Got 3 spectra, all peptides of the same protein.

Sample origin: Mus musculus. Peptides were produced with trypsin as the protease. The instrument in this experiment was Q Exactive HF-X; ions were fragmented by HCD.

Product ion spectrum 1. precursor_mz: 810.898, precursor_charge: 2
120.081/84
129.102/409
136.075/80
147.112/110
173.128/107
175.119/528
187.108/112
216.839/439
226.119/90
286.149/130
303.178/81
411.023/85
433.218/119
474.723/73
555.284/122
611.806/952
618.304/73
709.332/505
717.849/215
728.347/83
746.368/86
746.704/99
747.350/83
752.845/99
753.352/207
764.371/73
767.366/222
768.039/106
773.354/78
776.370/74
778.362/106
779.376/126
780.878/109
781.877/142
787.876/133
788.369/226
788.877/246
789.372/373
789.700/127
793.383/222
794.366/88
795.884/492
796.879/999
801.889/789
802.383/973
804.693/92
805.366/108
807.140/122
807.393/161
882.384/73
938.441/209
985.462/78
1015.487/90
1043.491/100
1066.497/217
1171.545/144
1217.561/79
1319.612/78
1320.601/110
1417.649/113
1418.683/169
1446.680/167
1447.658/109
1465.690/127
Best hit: VSPDRQSSWQFQR [99%]
Interpreted peaks: 120.081 imm(F) | 175.119 y1 | 187.108 b2 | 286.149 y2-NH3 | 303.178 y2 | 433.218 y3-NH3 | 555.284 b5 | 611.806 y9(2+) | 709.332 y11-NH3(2+) | 717.849 y11(2+) | 747.350 y5-NH3 | 752.845 y12-NH3(2+) | 753.352 b7-NH3 | 764.371 y5 | 801.889 precursor-H2O(2+) | 802.383 precursor-NH3(2+) | 938.441 y7 | 1043.491 b9 | 1066.497 y8 | 1171.545 b10 | 1319.612 y10-H2O | 1320.601 y10-NH3 | 1417.649 y11-NH3 | 1418.683 a12 | 1446.680 b12

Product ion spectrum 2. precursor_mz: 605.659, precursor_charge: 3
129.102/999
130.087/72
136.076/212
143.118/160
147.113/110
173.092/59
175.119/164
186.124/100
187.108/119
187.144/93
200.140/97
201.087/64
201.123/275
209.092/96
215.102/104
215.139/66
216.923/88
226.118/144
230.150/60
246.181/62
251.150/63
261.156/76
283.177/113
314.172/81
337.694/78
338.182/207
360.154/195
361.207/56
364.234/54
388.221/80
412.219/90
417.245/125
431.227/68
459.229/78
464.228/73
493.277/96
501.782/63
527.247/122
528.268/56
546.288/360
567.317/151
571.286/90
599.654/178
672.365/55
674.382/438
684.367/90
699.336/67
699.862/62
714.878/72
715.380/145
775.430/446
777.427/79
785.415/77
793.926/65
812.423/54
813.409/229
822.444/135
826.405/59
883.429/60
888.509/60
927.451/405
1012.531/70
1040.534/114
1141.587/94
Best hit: DLGREIENLTKELER [99%]
Interpreted peaks: 175.119 y1 | 187.144 internal-LT-CO | 201.123 a2 | 215.139 internal-LT | 230.150 internal-TK | 337.694 y5(2+) | 388.221 y6(2+) | 417.245 y3 | 464.228 b8(2+) | 501.782 y8(2+) | 546.288 y4 | 567.317 y14(3+) | 571.286 b5 | 599.654 precursor-H2O(3+) | 674.382 y5 | 684.367 b6 | 699.862 b12(2+) | 775.430 y6 | 785.415 y13-NH3(2+) | 793.926 y13(2+) | 813.409 b7 | 888.509 y7 | 927.451 b8 | 1040.534 b9 | 1141.587 b10

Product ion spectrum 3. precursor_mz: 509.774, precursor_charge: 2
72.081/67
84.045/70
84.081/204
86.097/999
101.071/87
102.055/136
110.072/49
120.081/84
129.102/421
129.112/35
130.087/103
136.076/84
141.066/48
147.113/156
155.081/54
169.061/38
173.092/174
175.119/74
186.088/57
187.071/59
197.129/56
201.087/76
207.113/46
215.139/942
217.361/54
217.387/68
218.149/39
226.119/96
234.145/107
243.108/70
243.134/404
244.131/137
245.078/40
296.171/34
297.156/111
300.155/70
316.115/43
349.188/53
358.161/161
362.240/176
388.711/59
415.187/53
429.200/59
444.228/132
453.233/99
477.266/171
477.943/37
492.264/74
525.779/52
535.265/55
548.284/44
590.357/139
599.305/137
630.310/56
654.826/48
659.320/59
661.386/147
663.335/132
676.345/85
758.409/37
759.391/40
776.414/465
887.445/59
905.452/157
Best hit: LEDALDKSK [99%]
Interpreted peaks: 84.045 imm(E-H2O) | 84.081 imm(K-NH3) | 86.097 imm(L/I) | 102.055 imm(E) | 129.102 y1-H2O | 130.087 y1-NH3 | 147.113 y1 | 187.071 internal-DA | 215.139 a2 | 234.145 y2 | 243.134 b2 | 244.131 internal-DK | 245.078 internal-ED | 300.155 internal-DAL | 316.115 internal-EDA | 358.161 b3 | 362.240 y3 | 388.711 y7(2+) | 429.200 b4 | 444.228 y8-H2O(2+) | 453.233 y8(2+) | 477.266 y4 | 590.357 y5 | 661.386 y6 | 758.409 y7-H2O | 759.391 y7-NH3 | 776.414 y7 | 887.445 y8-H2O | 905.452 y8

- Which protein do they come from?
  Filamin A-interacting protein 1-like (Filip1l, Q6P6L0).

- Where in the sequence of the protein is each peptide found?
  LEDALDKSK (428-436), DLGREIENLTKELER (757-771), VSPDRQSSWQFQR (1032-1044).

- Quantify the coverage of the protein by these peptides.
  The coverage comes to 37 of 1131 residues, or 3%.